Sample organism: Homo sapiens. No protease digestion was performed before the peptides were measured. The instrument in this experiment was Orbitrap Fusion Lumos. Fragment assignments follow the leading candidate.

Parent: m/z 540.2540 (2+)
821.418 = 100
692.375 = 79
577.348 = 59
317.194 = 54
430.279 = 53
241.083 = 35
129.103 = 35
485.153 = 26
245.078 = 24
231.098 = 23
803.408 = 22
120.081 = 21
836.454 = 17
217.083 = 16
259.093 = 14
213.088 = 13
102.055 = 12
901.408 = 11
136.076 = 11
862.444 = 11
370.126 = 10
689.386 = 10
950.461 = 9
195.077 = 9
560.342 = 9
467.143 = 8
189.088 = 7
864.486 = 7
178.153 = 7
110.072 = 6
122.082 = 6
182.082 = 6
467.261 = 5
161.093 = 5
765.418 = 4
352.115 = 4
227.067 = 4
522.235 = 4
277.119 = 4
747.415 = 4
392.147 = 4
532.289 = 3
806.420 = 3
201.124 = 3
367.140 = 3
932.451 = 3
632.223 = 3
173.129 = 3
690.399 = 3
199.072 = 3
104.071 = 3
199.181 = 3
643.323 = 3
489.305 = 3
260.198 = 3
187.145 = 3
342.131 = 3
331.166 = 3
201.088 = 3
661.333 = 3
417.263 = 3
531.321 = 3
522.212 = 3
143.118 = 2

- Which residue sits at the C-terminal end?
  Alanine [A].

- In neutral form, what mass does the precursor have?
  First m/z − 1.00728, then × 2: 1078.493 Da.

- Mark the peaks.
  161.093 [y2 +AA]; 317.194 [y3 +R]; 430.279 [y4 +I]; 577.348 [y5 +F]; 692.375 [y6 +D]; 821.418 [y7 +E]; 950.461 [y8 +E]; 259.093 [b2 +EE]; 803.408 [y7-18]; 932.451 [y8-18]; 241.083 [b2-18]; 370.126 [b3-18]; 485.153 [b4-18]; 632.223 [b5-18]; 901.408 [b7-18]; 102.055 [a1]; 231.098 [a2]; 217.083 [int ED-28]; 227.067 [int ED-18]; 245.078 [int ED]; 392.147 [int EDF]; 417.263 [int FIR]; 532.289 [int DFIR]; 120.081 [immonium F]

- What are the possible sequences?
  EEEDFIRAA [confident, 99%]

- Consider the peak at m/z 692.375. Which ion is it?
  That peak, m/z 692.375, is y6: the last 6 residues (DFIRAA), charge 1+.

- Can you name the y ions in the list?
  y2, y3, y4, y5, y6, y7 and y8.

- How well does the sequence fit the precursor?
  Since the calculated m/z is 540.2538, the error works out to +0.3 ppm.